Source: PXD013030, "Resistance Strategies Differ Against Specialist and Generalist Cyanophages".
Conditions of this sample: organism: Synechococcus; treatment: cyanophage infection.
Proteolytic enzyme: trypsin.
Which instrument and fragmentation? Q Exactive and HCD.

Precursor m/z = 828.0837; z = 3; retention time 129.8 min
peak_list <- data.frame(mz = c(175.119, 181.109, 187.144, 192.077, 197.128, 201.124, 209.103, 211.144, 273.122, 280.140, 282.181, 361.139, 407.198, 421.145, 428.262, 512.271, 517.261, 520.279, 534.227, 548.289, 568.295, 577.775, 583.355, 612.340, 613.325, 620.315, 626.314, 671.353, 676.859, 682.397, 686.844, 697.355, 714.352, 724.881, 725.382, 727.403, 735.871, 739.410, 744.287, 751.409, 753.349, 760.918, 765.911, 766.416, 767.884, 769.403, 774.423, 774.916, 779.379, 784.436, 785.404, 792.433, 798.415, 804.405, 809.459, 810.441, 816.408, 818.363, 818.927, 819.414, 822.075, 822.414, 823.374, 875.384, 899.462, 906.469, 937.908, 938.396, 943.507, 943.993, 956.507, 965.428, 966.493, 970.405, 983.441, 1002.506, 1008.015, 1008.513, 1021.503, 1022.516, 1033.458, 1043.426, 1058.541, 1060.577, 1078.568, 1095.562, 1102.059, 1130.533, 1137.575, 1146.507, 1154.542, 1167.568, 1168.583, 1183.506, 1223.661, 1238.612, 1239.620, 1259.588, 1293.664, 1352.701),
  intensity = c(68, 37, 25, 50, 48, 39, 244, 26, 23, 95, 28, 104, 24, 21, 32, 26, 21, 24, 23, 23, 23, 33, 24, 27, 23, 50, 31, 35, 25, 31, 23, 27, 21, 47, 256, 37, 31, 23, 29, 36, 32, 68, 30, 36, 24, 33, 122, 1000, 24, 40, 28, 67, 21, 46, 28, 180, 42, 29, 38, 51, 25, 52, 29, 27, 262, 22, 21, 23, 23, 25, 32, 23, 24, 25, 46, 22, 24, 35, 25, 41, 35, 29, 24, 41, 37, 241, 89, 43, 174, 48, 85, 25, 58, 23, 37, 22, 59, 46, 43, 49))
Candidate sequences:
1. AHASTEGVTK[+58.0055]FLNPSVAGHLMEK (medium)
Neutral mass: 2481.229 Da
Fragment matches:
209.10  b(2)
1137.58  y(21)²⁺
280.14  b(3)
1102.06  y(20)²⁺
1168.58  b(22)²⁺
822.41  prec-NH3³⁺
804.41  y(22)³⁺
181.11  a(2)
1008.51  y(18)²⁺ M+1
753.35  b(8)
785.40  y(7)
822.08  prec-H2O³⁺
407.20  y(3)
520.28  y(4)
1008.02  y(18)²⁺
1058.54  y(19)²⁺
943.51  y(17)²⁺
906.47  y(16)-NH3²⁺
714.35  y(6)